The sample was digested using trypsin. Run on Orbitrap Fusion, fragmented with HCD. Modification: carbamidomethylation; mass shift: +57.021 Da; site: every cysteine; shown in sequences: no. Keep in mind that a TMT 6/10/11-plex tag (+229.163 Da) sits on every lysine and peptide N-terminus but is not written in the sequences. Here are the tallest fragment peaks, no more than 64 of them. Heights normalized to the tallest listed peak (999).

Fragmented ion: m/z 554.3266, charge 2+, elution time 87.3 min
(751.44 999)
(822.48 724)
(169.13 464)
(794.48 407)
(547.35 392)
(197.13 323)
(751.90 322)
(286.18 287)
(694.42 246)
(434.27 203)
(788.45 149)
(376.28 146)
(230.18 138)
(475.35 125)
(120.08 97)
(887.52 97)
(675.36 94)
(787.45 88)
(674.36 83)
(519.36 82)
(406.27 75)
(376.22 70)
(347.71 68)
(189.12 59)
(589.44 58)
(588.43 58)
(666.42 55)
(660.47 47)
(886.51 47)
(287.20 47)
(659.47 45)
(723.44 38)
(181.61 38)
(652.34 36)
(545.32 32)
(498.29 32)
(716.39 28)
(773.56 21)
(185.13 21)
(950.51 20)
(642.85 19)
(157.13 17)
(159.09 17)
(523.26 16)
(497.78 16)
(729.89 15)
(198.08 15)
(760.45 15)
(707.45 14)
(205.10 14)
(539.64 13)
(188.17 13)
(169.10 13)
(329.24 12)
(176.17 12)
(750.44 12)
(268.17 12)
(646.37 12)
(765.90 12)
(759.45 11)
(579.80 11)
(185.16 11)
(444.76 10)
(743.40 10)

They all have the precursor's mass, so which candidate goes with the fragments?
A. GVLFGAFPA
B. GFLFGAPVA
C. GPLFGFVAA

B: GFLFGAPVA. Series b and y, matched ions: 0 for A, 7 for B and 0 for C.

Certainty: 99%
Explained peaks: 120.08: imm(F); 169.10: AP internal; 169.13: PV-CO internal; 189.12: y2; 197.13: PV internal; 205.10: FG internal; 268.17: y3-H2O; 286.18: y3; 287.20: b1; 406.27: a2; 434.27: b2; 519.36: a3; 545.32: precursor-H2O++; 547.35: b3; 666.42: a4; 694.42: b4; 723.44: a5; 751.44: b5; 794.48: a6; 822.48: b6